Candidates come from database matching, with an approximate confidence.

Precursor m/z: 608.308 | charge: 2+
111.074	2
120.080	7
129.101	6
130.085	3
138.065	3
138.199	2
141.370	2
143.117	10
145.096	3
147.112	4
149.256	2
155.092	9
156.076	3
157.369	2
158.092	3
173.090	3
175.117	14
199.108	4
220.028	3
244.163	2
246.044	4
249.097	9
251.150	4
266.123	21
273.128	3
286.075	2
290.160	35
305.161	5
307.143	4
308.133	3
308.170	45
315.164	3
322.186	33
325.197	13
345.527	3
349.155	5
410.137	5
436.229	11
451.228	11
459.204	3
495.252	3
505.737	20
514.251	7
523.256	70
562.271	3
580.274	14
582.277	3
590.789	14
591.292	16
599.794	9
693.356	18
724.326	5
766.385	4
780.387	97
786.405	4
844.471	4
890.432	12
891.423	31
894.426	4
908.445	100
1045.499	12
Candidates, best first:
1. GLHQSIEEFR [almost certain, 99%]
Modifications: none
Molecular formula: C53H82N16O17
Calculated monoisotopic mass: 1214.6044 Da
From protein: Plectin (PLEC, Q15149)
Protein positions: 697-706
Protein's organism: Homo sapiens
Observed mass: 1214.601 Da
Interpreted peaks: y7 (908.445); y6 (780.387); b5 (523.256); b3 (308.170); b3-H2O (290.160); y2 (322.186); y7-NH3 (891.423); int. HQ (266.123); y5 (693.356); y1 (175.117); y4 (580.274); y7-H2O (890.432); y8 (1045.499); b4 (436.229); y3 (451.228); a2 (143.117); precursor-NH3(2+) (599.794); immonium F (120.080); y8-H2O(2+) (514.251); y2-NH3 (305.161); b8 (894.426); int. LH (251.150); y1-NH3 (158.092); int. SIEE (459.204)

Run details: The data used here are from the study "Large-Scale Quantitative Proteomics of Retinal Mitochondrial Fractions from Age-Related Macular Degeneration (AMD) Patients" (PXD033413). organism=Homo sapiens. The sample: material: retinal pigment epithelium, organelle-enriched fraction; clinical group: early AMD (Minnesota Grading System stage 2). Proteins were proteolysed with trypsin. MS used: Orbitrap Fusion Lumos.